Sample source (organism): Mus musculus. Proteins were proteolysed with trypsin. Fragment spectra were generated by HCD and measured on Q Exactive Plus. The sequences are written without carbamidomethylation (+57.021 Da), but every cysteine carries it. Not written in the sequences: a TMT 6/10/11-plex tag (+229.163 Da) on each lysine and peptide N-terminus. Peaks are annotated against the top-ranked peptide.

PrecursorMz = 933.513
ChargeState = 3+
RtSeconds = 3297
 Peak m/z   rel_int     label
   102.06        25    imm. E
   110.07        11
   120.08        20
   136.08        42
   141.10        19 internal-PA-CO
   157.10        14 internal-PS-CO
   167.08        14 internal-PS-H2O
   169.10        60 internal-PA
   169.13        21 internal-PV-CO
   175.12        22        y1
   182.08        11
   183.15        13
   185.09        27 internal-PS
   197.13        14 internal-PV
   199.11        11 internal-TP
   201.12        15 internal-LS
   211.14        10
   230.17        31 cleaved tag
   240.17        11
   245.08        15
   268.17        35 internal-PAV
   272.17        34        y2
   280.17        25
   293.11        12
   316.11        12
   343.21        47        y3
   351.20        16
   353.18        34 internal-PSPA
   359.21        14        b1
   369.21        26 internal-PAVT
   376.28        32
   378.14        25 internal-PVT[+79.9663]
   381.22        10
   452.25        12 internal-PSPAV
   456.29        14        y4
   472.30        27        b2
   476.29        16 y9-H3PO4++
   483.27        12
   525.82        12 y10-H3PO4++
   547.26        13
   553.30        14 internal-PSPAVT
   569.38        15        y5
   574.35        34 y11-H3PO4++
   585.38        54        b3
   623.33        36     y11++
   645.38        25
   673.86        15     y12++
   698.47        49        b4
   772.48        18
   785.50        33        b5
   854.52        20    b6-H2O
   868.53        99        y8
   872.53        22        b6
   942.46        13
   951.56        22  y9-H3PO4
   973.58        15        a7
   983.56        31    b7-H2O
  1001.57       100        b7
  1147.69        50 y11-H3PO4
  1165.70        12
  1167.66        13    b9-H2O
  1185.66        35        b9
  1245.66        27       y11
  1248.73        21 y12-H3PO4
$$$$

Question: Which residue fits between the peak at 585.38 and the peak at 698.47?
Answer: The observed gap, 113.09, agrees with the residue mass of leucine or isoleucine (L/I), 113.08.

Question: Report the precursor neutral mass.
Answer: The calculation (m/z − 1.00728) × 3 returns 2797.517 Da.

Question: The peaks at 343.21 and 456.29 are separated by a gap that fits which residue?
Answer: The difference is 113.08, which corresponds to leucine or isoleucine (L/I), residue mass 113.08.

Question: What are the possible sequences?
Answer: ELILSSEPSPAVTPVT[+79.9663]PTTLIAPR
Probability: 0.99

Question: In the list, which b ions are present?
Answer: b1, b2, b3, b4, b5, b6, b7 and b9.

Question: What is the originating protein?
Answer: Sorting nexin-2 (Snx2, Q9CWK8), residues 89 to 112.